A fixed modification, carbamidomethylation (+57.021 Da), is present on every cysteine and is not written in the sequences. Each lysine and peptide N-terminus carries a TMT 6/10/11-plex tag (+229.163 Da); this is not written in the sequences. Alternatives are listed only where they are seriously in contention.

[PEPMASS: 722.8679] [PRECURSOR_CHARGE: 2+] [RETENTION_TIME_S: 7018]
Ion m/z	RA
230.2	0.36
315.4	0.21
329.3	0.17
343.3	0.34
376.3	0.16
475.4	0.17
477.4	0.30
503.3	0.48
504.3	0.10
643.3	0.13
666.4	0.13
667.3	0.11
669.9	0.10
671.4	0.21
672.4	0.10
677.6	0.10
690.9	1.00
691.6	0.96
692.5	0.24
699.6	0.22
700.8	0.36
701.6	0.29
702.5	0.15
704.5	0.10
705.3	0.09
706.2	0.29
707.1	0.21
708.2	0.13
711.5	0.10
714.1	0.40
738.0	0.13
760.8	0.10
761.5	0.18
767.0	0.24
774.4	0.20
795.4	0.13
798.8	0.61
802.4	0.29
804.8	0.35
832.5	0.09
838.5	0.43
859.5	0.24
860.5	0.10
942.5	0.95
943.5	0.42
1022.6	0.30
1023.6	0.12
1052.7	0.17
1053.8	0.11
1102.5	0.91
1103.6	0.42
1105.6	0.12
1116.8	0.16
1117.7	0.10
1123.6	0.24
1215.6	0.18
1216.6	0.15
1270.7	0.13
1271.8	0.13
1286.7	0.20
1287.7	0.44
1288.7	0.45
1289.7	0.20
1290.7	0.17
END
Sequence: LCPAMGYTFR (very strong)
Precursor mass error: +0.5 ppm
Intensity explained: 39%
Backbone bonds with an ion: 8 of 9
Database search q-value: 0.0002
Precursor neutral mass: 1443.721 Da
Peak identities: 643.3 [y5+], 774.4 [y6+], 942.5 [y8+], 1102.5 [y9+], 343.3 [b1+], 503.3 [b2+], 671.4 [b4+], 802.4 [b5+], 859.5 [b6+], 1022.6 [b7+], 1123.6 [b8+], 1270.7 [b9+], 1105.6 [b8-H2O+], 315.4 [a1+], 475.4 [a2+], 714.1 [prec-H2O++], 504.3 [b2+ iso1], 672.4 [b4+ iso1], 860.5 [b6+ iso1], 943.5 [y8+ iso1], 1023.6 [b7+ iso1], 1103.6 [y9+ iso1]

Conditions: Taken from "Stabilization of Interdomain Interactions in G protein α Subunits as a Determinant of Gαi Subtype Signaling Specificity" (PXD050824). The specimen is from Homo sapiens. Peptides were generated by digestion with trypsin. Run on Orbitrap Fusion, fragmented with CID. MS2 resolution: low (0.5 m/z tolerance).